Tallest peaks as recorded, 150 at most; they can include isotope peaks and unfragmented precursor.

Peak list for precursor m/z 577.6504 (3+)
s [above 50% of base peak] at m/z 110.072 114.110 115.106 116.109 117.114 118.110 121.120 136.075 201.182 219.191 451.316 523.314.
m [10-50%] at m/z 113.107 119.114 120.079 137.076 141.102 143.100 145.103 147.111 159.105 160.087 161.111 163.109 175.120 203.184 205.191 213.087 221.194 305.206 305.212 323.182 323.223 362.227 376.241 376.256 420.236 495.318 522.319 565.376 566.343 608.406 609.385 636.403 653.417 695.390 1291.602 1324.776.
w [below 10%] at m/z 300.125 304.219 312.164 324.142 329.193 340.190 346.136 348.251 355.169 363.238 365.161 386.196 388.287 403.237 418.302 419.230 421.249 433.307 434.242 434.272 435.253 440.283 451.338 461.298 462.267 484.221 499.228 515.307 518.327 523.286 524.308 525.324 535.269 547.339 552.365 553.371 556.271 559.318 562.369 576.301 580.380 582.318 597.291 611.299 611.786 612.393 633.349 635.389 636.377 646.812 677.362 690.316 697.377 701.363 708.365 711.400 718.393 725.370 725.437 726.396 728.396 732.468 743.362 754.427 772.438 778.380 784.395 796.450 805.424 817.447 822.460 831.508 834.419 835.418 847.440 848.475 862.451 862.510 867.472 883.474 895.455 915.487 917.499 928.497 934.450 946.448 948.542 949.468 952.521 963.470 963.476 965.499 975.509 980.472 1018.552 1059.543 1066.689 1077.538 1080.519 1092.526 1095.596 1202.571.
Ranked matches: {"[iTRAQ8plex]-AFLPDSTEDK[iTRAQ8plex]": "high, 99%"}
PTMs: an iTRAQ 8-plex tag on the N-terminus and an iTRAQ 8-plex tag on K10 | Chemical formula: C63[13C]14H123N17[15N]2O25 | Error: -3.1 ppm | Matched intensity: 40% | Bond coverage: 8 of 9 | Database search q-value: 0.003 | Neutral mass: 1729.929 Da | Order not shown by the fragments: P4-D5
What each peak is: [(113.107, "reporter"), (114.110, "reporter"), (115.106, "reporter"), (116.109, "reporter"), (117.114, "reporter"), (118.110, "reporter"), (119.114, "reporter"), (121.120, "reporter"), (305.212, "tag ion"), (348.251, "a1"), (376.256, "b1"), (433.307, "y1-H2O"), (451.316, "y1"), (495.318, "a2"), (523.314, "b2"), (566.343, "y2"), (608.406, "a3"), (636.403, "b3"), (695.390, "y3"), (796.450, "y4"), (848.475, "b5"), (883.474, "y5"), (917.499, "b6-H2O"), (980.472, "y6-H2O"), (1018.552, "b7-H2O"), (1077.538, "y7-H2O")]

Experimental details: Organism: Arachis hypogaea. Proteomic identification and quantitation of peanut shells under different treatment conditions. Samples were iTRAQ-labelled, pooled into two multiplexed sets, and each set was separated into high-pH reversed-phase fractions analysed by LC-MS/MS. The sample: run type: fraction series; material: shell; extract: high-pH reversed-phase peptide fraction; itraq channels: mixed treatment conditions. The proteins underwent trypsin digestion. Measured on TripleTOF 5600.